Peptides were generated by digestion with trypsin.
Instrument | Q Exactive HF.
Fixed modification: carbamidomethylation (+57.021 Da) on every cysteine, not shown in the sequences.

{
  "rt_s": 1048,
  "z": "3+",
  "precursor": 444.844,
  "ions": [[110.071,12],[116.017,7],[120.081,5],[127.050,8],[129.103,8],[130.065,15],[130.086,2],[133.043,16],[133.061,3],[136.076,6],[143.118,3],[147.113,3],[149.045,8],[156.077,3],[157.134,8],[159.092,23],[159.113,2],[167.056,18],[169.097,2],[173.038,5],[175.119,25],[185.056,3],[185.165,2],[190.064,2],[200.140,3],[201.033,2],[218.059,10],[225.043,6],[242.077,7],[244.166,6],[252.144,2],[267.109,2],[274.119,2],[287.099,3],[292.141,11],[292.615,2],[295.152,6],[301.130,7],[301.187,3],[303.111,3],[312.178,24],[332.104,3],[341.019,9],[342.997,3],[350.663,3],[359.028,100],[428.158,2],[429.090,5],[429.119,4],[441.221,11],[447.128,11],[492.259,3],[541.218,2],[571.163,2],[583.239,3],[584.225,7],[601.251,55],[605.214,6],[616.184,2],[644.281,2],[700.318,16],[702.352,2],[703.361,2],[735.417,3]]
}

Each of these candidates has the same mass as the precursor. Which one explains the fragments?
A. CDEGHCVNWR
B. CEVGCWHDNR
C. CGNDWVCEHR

C, that is, CGNDWVCEHR. Totals of matched b and y ions: 1 for A, 1 for B and 10 for C.

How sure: 99%
Ion assignments:
110.07  immonium H
133.04  a1
159.09  immonium W
175.12  y1
190.06  a2
218.06  b2
267.11  EH internal
287.10  GND internal
292.62  y4-NH3 2+
295.15  y2-NH3
301.13  y4 2+
312.18  y2
332.10  b3
350.66  y5 2+
429.12  b4-H2O
441.22  y3
447.13  b4
583.24  y4-H2O
584.23  y4-NH3
601.25  y4
616.18  b5-NH3
700.32  y5